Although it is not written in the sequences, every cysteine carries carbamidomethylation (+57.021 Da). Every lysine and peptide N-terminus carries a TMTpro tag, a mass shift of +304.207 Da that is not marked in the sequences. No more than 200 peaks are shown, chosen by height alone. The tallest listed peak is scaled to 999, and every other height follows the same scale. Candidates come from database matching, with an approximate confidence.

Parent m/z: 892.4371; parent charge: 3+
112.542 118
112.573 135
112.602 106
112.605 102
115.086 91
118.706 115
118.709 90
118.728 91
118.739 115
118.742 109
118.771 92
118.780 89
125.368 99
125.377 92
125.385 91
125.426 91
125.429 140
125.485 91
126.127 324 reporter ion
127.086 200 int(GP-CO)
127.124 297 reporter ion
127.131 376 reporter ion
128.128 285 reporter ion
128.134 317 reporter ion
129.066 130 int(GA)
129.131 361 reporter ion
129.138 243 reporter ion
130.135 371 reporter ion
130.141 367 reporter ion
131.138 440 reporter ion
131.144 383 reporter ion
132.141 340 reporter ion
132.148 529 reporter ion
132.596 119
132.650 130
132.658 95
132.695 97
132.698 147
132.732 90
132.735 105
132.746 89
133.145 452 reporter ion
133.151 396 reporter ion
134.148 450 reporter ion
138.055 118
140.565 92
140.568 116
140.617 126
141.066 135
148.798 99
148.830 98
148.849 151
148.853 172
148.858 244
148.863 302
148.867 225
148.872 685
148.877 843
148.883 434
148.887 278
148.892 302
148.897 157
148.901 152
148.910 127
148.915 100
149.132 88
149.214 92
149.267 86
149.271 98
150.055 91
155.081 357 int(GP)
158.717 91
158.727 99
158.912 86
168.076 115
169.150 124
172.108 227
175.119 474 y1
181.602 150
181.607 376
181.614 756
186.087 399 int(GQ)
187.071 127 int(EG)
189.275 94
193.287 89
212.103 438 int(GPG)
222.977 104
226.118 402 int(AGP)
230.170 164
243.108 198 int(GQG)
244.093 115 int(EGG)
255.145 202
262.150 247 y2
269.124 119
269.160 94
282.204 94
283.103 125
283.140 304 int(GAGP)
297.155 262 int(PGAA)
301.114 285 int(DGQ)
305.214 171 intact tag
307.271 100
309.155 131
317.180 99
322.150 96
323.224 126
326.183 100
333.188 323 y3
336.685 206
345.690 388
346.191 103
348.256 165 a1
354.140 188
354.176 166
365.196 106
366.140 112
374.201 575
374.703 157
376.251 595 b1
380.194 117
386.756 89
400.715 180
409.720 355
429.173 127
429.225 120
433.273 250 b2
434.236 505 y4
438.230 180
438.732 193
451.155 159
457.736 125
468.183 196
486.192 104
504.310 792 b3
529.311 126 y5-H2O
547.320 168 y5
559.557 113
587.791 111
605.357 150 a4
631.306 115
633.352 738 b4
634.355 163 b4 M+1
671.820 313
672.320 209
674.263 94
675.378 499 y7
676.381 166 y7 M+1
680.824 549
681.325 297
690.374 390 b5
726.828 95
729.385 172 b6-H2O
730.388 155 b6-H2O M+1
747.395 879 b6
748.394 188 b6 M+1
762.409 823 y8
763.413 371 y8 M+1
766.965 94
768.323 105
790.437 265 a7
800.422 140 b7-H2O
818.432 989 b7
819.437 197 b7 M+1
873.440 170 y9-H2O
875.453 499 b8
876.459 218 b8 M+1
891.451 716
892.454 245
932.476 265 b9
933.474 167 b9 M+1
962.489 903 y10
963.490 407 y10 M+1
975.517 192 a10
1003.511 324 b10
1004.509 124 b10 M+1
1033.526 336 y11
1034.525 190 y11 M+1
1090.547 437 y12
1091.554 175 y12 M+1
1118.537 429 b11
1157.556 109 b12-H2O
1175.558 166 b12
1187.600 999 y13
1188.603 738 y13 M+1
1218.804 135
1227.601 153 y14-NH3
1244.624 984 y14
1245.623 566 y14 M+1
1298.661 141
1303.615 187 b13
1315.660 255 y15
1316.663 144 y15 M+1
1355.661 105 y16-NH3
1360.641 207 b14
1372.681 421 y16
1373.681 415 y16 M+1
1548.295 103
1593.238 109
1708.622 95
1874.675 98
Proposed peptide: AGAEGGAGGADGQGAGPGAAESGALTASR
Certainty: confident, 99%
Modifications: only the fixed ones
Molecular formula: C101[13C]7H176N34[15N]2O43
Monoisotopic mass: 2674.2868 Da
Explained intensity: 60%
Backbone bonds with an ion: 26 of 28
Order not shown by the fragments: A20-E21, G23-A24

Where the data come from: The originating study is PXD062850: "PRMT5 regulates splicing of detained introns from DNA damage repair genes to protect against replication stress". The origin of the sample is Homo sapiens. Sample details: material: Merkel cell carcinoma cells. Peptides were produced with trypsin as the protease. Recorded with HCD fragmentation (instrument: Orbitrap Eclipse).